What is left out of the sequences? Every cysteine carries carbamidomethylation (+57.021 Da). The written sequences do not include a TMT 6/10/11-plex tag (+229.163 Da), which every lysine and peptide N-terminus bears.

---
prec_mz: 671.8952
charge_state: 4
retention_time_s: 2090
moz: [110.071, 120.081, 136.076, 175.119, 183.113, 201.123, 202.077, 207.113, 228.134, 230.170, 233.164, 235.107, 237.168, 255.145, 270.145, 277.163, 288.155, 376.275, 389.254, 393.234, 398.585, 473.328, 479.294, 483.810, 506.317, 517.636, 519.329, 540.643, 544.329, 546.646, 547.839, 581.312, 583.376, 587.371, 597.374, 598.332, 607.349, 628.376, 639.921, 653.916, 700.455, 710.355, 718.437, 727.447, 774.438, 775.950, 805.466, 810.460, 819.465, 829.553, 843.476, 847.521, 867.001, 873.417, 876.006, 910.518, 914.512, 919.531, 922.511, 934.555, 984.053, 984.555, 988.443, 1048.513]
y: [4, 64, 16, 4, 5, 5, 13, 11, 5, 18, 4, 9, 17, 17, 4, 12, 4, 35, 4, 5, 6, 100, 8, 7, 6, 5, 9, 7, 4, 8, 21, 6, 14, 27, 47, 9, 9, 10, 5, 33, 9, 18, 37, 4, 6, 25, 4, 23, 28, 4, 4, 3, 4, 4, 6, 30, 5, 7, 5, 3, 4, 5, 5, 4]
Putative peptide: KLEHAGVIEN(deam)SISFLNPK
Reliability: confident, 99%
Modified residues: deamidation on N10
Molecular formula: C114[13C]12H205N26[15N]3O34
Intensity explained: 76%
Bond coverage: 15 of 17
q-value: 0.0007
Precursor neutral mass: 2683.552 Da
Ion assignments: y1 (376.28); y2 (473.33); y2^2 (237.17); y3 (587.37); y4 (700.46); y5 (847.52); y6 (934.56); b3 (829.55); b4^2 (483.81); b5^2 (519.33); b6^2 (547.84); b7^2 (597.37); b7^3 (398.59); b8^2 (653.92); b9^2 (718.44); b9^3 (479.29); b10^2 (775.95); b10^3 (517.64); b11^2 (819.47); b11^3 (546.65); b12^2 (876.01); b13^2 (919.53); b11-H2O^2 (810.46); b12-H2O^2 (867.00); b13-H2O^2 (910.52); b14-H2O^2 (984.05); int(SI-H2O) (183.11); int(SI) (201.12); int(SF-CO) (207.11); int(LN) (228.13); int(SF) (235.11); int(SIS-H2O) (270.15); int(SIS) (288.16); imm(H) (110.07); imm(F) (120.08); intact tag (230.17); b14-H2O^2 M+1 (984.56)

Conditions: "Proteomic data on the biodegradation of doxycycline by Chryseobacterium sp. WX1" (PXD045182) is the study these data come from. The material is from Chryseobacterium sp. P567. Digestion: trypsin. Acquired on Orbitrap Exploris 480 with HCD.